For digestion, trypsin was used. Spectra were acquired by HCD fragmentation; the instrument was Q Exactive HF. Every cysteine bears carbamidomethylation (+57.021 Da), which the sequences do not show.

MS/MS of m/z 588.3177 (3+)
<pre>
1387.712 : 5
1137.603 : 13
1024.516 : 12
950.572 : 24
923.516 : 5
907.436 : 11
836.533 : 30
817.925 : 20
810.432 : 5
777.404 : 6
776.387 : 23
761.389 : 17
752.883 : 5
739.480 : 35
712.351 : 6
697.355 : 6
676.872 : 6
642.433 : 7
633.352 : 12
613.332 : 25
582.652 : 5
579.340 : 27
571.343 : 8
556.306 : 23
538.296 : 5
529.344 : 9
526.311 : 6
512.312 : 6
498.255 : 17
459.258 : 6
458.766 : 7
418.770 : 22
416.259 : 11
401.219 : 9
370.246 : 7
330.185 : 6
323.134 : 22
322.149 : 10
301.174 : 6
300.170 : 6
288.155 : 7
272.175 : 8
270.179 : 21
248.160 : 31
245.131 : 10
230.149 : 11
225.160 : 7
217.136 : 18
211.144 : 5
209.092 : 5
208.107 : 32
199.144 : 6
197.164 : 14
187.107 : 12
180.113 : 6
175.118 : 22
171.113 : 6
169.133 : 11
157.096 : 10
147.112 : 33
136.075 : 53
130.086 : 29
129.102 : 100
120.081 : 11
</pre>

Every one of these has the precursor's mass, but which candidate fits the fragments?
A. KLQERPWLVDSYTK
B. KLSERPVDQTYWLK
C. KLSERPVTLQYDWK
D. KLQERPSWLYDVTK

A, i.e. KLQERPWLVDSYTK. The counts of b and y ions that match are 11 for A, 3 for B, 3 for C and 6 for D.

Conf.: 0.99
Identified fragments: y1-H2O = 129.10; y1-NH3 = 130.09; Y immonium = 136.08; y1 = 147.11; b2-NH3 = 225.16; y2-H2O = 230.15; y2 = 248.16; b3 = 370.25; y4 = 498.26; b8++ = 526.31; precursor-NH3+++ = 582.65; b10++ = 633.35; b11++ = 676.87; y11++ = 697.36; y6 = 712.35; y12-NH3++ = 752.88; y12++ = 761.39; y13++ = 817.93
Likely interfering peptide: QPNPPLILQR [z=2] - y1 = 175.12; y3 = 416.26; y4 = 529.34; y5 = 642.43; y6 = 739.48; y7 = 836.53; y8 = 950.57